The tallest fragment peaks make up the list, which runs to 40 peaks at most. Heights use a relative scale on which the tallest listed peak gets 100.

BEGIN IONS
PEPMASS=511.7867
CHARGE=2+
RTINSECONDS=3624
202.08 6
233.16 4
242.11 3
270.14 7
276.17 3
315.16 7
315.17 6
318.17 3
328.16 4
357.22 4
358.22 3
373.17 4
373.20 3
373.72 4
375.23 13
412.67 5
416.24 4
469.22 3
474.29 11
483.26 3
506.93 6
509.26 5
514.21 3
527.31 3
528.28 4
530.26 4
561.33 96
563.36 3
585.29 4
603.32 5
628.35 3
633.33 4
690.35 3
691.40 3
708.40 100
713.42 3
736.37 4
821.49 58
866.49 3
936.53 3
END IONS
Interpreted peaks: y6 (708.40), y5 (561.33), y7 (821.49), y3 (375.23), y4 (474.29), b2 (202.08), b3 (315.17), y3-H2O (357.22), y2 (276.17), y3-NH3 (358.22)
Best hit: SNLFSVVTR
Conf.: 99%
PTMs: none; Mass error: +3.1 ppm; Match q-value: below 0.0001; Species: Flavobacterium johnsoniae

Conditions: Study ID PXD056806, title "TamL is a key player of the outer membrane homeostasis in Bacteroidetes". Organism: Flavobacterium johnsoniae. Digest: trypsin. The spectra were recorded on timsTOF Pro.